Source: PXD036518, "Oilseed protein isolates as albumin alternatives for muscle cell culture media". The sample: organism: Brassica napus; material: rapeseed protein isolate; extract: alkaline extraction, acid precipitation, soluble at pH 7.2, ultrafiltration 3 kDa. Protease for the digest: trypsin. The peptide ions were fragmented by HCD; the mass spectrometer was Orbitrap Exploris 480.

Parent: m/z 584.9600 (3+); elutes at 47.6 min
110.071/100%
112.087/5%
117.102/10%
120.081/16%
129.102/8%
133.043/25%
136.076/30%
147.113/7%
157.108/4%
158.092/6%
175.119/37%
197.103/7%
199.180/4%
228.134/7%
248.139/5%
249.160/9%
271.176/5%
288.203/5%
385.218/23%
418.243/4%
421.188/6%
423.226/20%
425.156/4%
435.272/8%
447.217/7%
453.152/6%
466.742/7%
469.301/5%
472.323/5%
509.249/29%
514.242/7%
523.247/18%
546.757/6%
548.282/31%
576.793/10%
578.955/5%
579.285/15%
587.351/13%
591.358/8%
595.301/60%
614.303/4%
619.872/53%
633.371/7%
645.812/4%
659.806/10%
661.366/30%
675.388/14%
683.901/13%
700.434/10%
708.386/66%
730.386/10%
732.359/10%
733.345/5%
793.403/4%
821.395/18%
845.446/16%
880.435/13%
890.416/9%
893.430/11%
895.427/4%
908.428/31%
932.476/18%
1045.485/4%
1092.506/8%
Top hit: RIDYLC(cam)SHLC(cam)FLR
Est. probability: 0.99
Modified residues: carbamidomethylation on C6 and carbamidomethylation on C10 | Calculated monoisotopic mass: 1751.8600 Da | Bond coverage: 10 of 12 | Stretches of unproven order: R1-D3
Matched peaks: 175.119 = y1, 288.203 = y2, 435.272 = y3, 595.301 = y4, 708.386 = y5, 845.446 = y6, 423.226 = y6(2+), 932.476 = y7, 466.742 = y7(2+), 1092.506 = y8, 546.757 = y8(2+), 385.218 = b3, 548.282 = b4, 661.366 = b5, 821.395 = b6, 908.428 = b7, 1045.485 = b8, 523.247 = b8(2+), 659.806 = b10(2+), 733.345 = b11(2+), 157.108 = y1-18, 158.092 = y1-17, 271.176 = y2-17, 418.243 = y3-17, 890.416 = b7-18, 514.242 = b8-18(2+), 633.371 = a5, 793.403 = a6, 880.435 = a7, 578.955 = p-18(3+), 579.285 = p-17(3+), 421.188 = internal-LC(cam)F, 110.071 = immonium H, 112.087 = immonium R-17, 120.081 = immonium F, 133.043 = immonium C(cam), 136.076 = immonium Y